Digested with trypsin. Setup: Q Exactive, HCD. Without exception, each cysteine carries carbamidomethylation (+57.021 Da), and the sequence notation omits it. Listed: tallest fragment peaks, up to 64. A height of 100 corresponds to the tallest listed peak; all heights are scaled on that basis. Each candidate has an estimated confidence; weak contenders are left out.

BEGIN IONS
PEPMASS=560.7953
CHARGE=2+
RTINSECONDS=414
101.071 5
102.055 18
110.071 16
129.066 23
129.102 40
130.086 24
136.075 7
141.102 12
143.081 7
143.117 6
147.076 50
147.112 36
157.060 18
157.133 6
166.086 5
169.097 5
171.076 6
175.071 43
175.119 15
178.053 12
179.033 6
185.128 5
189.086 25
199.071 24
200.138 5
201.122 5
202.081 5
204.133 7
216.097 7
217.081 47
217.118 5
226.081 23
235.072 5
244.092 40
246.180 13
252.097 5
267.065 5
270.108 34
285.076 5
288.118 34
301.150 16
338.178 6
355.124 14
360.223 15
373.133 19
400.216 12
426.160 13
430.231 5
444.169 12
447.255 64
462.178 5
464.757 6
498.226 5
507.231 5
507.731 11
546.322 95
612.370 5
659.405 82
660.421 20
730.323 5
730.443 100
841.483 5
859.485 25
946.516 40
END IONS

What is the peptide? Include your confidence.
  SSSEAIVSNVK (confidence 99%)

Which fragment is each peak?
- y1+, 147.112
- y2+, 246.180
- y3+, 360.223
- y4+, 447.255
- y5+, 546.322
- y6+, 659.405
- y7+, 730.443
- y8+, 859.485
- y9+, 946.516
- b2+, 175.071
- b5+, 462.178
- y1-H2O+, 129.102
- y1-NH3+, 130.086
- y4-NH3+, 430.231
- y9-H2O++, 464.757
- b2-H2O+, 157.060
- b3-H2O+, 244.092
- b4-H2O+, 373.133
- b5-H2O+, 444.169
- a2+, 147.076
- AI-CO internal, 157.133
- AI internal, 185.128
- SE-CO internal, 189.086
- SE-H2O internal, 199.071
- SN internal, 202.081
- SE internal, 217.081
- SEA-H2O internal, 270.108
- SEA internal, 288.118
- VSN internal, 301.150
- VSNV internal, 400.216
- imm. E, 102.055

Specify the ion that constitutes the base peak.
The ion y7+ accounts for m/z 730.443: the last 7 residues (AIVSNVK), charge 1+.

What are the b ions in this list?
b2 and b5.